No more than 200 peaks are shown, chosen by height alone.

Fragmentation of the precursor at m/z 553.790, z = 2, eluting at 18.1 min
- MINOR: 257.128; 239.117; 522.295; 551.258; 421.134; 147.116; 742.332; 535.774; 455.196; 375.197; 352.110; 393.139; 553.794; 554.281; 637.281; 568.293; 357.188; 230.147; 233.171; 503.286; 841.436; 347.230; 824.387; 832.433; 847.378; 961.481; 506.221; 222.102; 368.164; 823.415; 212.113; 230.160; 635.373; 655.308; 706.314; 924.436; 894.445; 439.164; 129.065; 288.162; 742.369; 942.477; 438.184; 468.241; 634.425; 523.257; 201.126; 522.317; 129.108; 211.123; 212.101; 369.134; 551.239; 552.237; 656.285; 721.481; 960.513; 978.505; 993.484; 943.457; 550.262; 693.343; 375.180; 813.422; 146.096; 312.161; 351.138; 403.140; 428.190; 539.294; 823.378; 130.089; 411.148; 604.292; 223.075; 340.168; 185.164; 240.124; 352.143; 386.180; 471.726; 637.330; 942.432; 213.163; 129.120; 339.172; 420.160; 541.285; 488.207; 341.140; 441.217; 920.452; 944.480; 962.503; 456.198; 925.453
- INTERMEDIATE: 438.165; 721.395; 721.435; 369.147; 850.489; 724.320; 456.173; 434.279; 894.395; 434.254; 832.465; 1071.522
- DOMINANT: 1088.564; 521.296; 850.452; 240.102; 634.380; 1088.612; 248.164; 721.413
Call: QQESISSVTK
Conf.: secure
Next best: none
PTMs: none | Elemental formula: C45H79N13O19 | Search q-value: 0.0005 | Measured neutral mass: 1105.565 Da
Marked peaks: 147.116 is y1, 248.164 is y2, 347.230 is y3, 434.254 is y4, 521.296 is y5, 634.380 is y6, 721.413 is y7, 850.452 is y8, 978.505 is y9, 257.128 is b2, 386.180 is b3, 130.089 is y1-NH3, 230.147 is y2-H2O, 503.286 is y5-H2O, 832.433 is y8-H2O, 960.513 is y9-H2O, 961.481 is y9-NH3, 239.117 is b2-H2O, 240.102 is b2-NH3, 368.164 is b3-H2O, 369.147 is b3-NH3, 455.196 is b4-H2O, 456.173 is b4-NH3, 568.293 is b5-H2O, 655.308 is b6-H2O, 656.285 is b6-NH3, 742.332 is b7-H2O, 841.436 is b8-H2O, 942.432 is b9-H2O, 943.457 is b9-NH3, 553.794 is prec++, 201.126 is SI internal, 288.162 is SIS internal, 240.124 is b2-H2O isotope, 456.198 is b4-H2O isotope, 522.295 is y5 isotope, 635.373 is y6 isotope

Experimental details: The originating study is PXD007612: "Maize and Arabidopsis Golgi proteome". The study covers Arabidopsis thaliana and Zea mays. Proteolytic enzyme: trypsin. Analysis was carried out on TripleTOF 5600.